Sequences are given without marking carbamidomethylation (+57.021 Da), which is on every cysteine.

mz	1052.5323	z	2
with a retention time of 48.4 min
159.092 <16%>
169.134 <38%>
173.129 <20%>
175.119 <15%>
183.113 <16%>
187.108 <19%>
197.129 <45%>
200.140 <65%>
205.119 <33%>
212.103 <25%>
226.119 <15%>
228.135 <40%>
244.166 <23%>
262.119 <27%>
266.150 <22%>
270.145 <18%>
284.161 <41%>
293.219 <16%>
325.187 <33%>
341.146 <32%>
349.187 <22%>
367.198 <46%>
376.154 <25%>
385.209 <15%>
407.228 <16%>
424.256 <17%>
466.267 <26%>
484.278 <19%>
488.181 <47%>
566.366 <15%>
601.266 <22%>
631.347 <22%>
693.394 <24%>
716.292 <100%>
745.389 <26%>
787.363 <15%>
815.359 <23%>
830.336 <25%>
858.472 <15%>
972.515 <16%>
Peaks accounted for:
y2: 205.12
b2: 228.14
b3: 325.19
b4: 424.26
b8: 858.47
b9: 972.52
y2-H2O: 187.11
b4-NH3: 407.23
b7-H2O: 693.39
a2: 200.14
internal-PVS-H2O: 266.15
internal-PVS: 284.16
internal-PNE: 341.15
internal-M[Oxidation]ID: 376.15
internal-PVST: 385.21
internal-PVSTV: 484.28
internal-PNEM[Oxidation]: 488.18
internal-PNEM[Oxidation]I: 601.27
internal-PVSTVF: 631.35
internal-PNEM[Oxidation]ID: 716.29
Call: NLPVSTVFNPNEM[Oxidation]IDVISV
Posterior probability: 85%
Runners-up: NLPVSTVFNP[Oxidation]NEMIDVISV - 5%
Formula: C93H150N22O31S
Matched intensity: 57%
Cleavages seen: 6 of 18
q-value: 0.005
Protein: 60S ribosomal protein L3 (PF3D7_1027800, Q8IJC6)
Protein positions: 199-217
Species: Plasmodium falciparum
Neutral mass: 2103.050 Da
Specificity: one end was not made by the enzyme

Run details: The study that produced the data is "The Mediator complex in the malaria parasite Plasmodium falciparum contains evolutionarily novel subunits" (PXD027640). The sample material stems from Plasmodium falciparum 3D7. The study asks whether Plasmodium falciparum has a Mediator complex. It identifies interaction partners of the conserved Mediator subunit PfMed31 by co-immunoprecipitation of HA-tagged PfMed31 from parasites, followed by mass spectrometry. Only one pull-down run is deposited. Co-immunoprecipitation of HA-tagged PfMed31 from P. falciparum 3D7 parasites; bound proteins analysed by LC-MS/MS on a Q Exactive. Sample conditions: strain: 3D7; genotype: PfMed31 HA-tagged; treatment: bait: PfMed31-HA. Proteins were digested with trypsin. The instrument was Q Exactive.